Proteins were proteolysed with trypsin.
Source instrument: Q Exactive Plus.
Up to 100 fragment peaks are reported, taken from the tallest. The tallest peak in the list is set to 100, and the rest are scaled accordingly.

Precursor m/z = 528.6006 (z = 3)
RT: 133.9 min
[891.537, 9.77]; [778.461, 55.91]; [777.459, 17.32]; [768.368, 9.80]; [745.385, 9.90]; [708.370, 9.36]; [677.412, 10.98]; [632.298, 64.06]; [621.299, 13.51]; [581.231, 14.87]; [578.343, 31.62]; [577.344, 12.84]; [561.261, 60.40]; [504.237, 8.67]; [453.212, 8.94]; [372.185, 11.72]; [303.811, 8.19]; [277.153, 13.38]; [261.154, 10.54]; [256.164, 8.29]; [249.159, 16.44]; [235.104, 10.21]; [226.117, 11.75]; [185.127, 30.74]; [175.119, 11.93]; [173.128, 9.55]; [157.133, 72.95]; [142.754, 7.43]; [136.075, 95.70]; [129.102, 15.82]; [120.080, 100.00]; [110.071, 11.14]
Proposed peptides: {"ALMAYAFALAGNQDK": "near certain, 99%"}
Elemental formula: C71H110N18O21S
Calculated monoisotopic mass: 1582.7814 Da
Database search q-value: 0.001
Order taken from the database: A1-L2, M3-A6, N12-K15
Peaks accounted for: 504.24 [y4], 561.26 [y5], 632.30 [y6], 745.39 [y7], 185.13 [b2], 621.30 [b6], 768.37 [b7], 129.10 [y1-H2O], 372.19 [y3-H2O], 157.13 [a2], 235.10 [internal AY], 256.16 [internal ALA], 453.21 [internal AYAF], 120.08 [immonium F], 136.08 [immonium Y]